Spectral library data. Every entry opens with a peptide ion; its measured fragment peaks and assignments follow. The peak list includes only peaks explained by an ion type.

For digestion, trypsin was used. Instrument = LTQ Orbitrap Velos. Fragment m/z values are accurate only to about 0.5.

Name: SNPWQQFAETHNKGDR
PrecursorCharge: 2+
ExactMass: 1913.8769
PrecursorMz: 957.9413
质荷比;相对强度;归属
1741.71;8;b15 iso1
1740.71;12;b15
1569.73;4;b13 iso1
1568.65;5;b13
1440.70;4;b12
1431.77;6;y12 iso1
1430.68;8;y12
1413.71;4;y12-NH3
1326.61;4;b11
1303.61;13;y11 iso1
1302.62;14;y11
1286.61;6;y11-NH3 iso1
1285.53;6;y11-NH3
1284.70;3;y11-H2O
1175.57;11;y10 iso1
1174.50;23;y10
1088.54;6;b9
1028.51;8;y9 iso1
1027.48;22;y9
949.11;20;precursor-H2O++
938.38;5;y8-H2O
914.59;7;y15++
888.44;6;b7
870.47;5;b7-H2O
857.64;100;y14++
848.70;18;y14-H2O++
828.44;13;y7 iso1
827.46;31;y7
810.43;3;y7-NH3
741.32;4;b6
727.39;7;y6 iso1
726.41;14;y6
613.34;3;b5
589.34;11;y5
572.36;3;y5-NH3
475.35;5;y4
347.15;7;y3
END
Certainty: high

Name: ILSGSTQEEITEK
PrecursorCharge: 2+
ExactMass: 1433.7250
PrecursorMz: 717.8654
质荷比;相对强度;归属
1209.56;48;y11 iso1
1208.57;87;y11
1190.64;9;y11-H2O
1122.56;13;y10 iso1
1121.61;23;y10
1064.51;13;y9
1058.56;17;b10
978.48;11;y8 iso1
977.53;24;y8
876.48;19;y7
748.43;20;y6
708.74;75;precursor-H2O++
661.43;31;y12++
619.43;12;y5
604.96;100;y11++
596.00;40;y11-H2O++
490.36;14;y4
377.27;27;y3
227.19;11;b2
END
Certainty: high